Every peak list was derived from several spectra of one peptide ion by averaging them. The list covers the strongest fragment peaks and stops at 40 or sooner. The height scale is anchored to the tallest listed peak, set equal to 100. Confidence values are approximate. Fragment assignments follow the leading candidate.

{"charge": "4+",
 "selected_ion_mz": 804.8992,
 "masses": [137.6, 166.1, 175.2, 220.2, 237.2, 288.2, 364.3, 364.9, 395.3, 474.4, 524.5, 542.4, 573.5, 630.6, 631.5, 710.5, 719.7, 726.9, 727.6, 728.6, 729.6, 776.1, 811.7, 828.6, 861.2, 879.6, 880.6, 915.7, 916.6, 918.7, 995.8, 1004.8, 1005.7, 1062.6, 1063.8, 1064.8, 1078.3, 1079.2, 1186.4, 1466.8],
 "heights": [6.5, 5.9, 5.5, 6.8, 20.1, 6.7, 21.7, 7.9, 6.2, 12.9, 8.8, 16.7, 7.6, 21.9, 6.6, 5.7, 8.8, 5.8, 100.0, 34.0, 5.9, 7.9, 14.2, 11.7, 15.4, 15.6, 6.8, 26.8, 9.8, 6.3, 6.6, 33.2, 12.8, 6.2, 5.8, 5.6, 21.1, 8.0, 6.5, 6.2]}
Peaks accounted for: y1 175.2, y2 288.2, y4 474.4, y5 573.5, y6 630.6, y7 727.6, y8 828.6, y9 915.7, y10 1062.6, b2 237.2, b4 395.3, b5 542.4, b14²⁺ 719.7, b15²⁺ 776.1, b16²⁺ 811.7, b17²⁺ 861.2, b18²⁺ 918.7, b20²⁺ 1004.8, b21²⁺ 1078.3, y7-NH3 710.5, b2-NH3 220.2, b5-H2O 524.5, b20-H2O²⁺ 995.8, y6 13C 631.5, y7 13C 728.6, y9 13C 916.6
Sequence: VHGTFPSFSPDGAHIAVN[Deamidated]GDFFSTPGVSVLR
Match confidence: 0.99
Share of listed intensity explained: 78%

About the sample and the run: The sample was taken from Zea mays. Acquired with HCD fragmentation. Fragments were measured at unit resolution, so match them within 0.5 m/z.